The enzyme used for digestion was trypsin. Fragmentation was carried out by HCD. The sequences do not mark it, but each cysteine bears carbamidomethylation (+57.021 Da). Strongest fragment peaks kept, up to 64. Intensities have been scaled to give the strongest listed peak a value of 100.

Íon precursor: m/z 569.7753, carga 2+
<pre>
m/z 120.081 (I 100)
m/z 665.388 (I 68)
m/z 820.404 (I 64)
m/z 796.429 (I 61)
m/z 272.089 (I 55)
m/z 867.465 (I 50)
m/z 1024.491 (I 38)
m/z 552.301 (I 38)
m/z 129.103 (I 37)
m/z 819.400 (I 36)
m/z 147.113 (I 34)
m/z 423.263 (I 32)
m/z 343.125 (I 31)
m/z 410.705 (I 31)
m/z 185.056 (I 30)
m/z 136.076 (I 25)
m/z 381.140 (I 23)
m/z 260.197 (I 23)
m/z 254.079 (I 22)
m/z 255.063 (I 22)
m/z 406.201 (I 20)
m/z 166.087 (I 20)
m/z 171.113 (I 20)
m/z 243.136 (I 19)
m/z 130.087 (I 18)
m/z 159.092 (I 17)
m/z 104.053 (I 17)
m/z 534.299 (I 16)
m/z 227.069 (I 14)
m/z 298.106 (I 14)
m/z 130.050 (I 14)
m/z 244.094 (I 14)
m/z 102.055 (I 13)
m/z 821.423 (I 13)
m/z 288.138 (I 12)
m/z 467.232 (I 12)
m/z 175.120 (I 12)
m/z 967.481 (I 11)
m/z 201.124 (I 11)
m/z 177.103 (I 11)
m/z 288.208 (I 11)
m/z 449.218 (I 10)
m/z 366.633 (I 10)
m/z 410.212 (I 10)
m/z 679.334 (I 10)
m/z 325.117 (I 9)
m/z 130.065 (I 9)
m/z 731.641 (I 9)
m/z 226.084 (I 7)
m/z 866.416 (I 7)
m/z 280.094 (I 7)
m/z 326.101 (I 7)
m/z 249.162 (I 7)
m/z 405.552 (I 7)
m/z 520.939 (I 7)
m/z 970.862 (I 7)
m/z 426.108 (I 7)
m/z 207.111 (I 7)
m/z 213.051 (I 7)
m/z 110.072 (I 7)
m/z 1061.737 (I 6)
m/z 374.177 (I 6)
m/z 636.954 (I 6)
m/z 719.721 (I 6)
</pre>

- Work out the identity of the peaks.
  102.06 Imm-E
104.05 Imm-M
129.10 y1-H2O
130.05 a1
130.09 y1-NH3
136.08 Imm-Y
147.11 y1
243.14 internal-LE
244.09 a2
254.08 b2-H2O
255.06 b2-NH3
260.20 y2
272.09 b2
325.12 b3-H2O
326.10 b3-NH3
343.13 b3
374.18 internal-MLE
406.20 internal-LEY
423.26 y3
552.30 y4
665.39 y5
796.43 y6
867.47 y7

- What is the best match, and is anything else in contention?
  [Acetyl]-DNAMLEYLK [almost certain]

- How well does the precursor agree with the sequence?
  Referenced to the computed m/z of 569.7761, the error is -1.4 ppm.

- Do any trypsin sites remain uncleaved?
  Missed cleavages: none.

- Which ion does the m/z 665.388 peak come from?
  The signal at m/z 665.388 is annotated y5: the last 5 residues (LEYLK), charge 1+.